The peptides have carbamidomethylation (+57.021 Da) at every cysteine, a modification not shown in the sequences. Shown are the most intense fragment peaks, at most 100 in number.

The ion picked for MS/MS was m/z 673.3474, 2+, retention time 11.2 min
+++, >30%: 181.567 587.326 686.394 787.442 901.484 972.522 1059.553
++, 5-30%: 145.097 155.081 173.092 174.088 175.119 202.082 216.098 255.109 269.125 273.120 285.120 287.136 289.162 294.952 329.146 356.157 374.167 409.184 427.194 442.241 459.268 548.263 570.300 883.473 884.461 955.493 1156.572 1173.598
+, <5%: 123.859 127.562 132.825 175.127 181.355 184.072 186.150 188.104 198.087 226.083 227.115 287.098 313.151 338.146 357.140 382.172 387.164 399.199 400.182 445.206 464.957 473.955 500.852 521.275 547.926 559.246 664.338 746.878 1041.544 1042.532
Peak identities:
145.097 → a2
155.081 → b2-H2O
173.092 → b2
174.088 → NS-CO internal
175.119 → y1
184.072 → NS-H2O internal
188.104 → TN-CO internal
198.087 → TN-H2O internal
202.082 → NS internal
216.098 → TN internal
255.109 → NSA-H2O internal
269.125 → b3-H2O
273.120 → NSA internal
287.136 → b3
289.162 → y2
356.157 → b4-H2O
357.140 → b4-NH3
374.167 → b4
387.164 → NSAN internal
427.194 → b5-H2O
442.241 → y3-NH3
445.206 → b5
459.268 → y3
521.275 → y9-H2O++
559.246 → b6
570.300 → y4-NH3
587.326 → y4
664.338 → precursor-H2O++
686.394 → y5
787.442 → y6
883.473 → y7-H2O
884.461 → y7-NH3
901.484 → y7
955.493 → y8-NH3
972.522 → y8
1041.544 → y9-H2O
1042.532 → y9-NH3
1059.553 → y9
1156.572 → y10-NH3
1173.598 → y10
Top candidate: ATNSANTVQK[+42.0106]NR
Estimated confidence: 99%
Next best: none in contention
Formula: C53H92N20O21; Monoisotopic mass: 1344.6746 Da; Precursor mass error: +4.2 ppm; Share of listed intensity explained: 83%; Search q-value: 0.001; Taxon: Saccharomyces cerevisiae; Peptide ends: one end was not made by the enzyme; Order not fixed by the main ion series: A1-T2

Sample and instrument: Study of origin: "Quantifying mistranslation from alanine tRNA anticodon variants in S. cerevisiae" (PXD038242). The sample was taken from Saccharomyces cerevisiae. enzyme=trypsin. Setup: Orbitrap Eclipse, HCD.